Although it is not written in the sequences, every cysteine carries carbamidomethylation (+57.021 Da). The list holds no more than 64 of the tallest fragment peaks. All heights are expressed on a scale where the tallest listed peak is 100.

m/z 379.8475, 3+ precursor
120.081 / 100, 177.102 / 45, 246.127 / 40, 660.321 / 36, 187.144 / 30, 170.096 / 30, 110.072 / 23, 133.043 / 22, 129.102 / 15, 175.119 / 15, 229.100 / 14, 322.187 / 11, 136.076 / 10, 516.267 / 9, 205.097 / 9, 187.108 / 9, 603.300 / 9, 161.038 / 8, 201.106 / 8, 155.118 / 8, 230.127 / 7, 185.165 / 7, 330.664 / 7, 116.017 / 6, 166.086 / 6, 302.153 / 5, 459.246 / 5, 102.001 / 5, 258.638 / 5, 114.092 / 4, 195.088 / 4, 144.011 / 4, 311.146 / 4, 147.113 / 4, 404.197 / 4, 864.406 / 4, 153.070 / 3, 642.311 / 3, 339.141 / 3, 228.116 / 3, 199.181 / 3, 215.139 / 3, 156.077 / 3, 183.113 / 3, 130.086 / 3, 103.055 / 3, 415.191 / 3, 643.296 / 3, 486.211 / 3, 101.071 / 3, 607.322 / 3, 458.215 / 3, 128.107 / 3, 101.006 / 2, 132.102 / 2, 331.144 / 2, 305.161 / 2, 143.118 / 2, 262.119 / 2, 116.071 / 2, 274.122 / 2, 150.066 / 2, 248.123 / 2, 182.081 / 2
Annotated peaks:
175.119 → y(1) +R
404.197 → y(7)(2+)
864.406 → y(8) +G
274.122 → b(2) +CL
331.144 → b(3) +G
133.043 → a(1)
246.127 → a(2)
Matches:
* CLGMGRNSSR	0.90
Elemental formula: C42H76N18O15S2
Calculated monoisotopic mass: 1136.5179 Da
Share of listed intensity explained: 15%
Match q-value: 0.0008
Protein's organism: Equus caballus
Order not fixed by the main ion series: C1-L2, M4-S9

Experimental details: The material is from Equus caballus. Sample details: material: synovial fluid; extract: ProteoMiner depleted. Cleaved with trypsin. Measured on Q Exactive.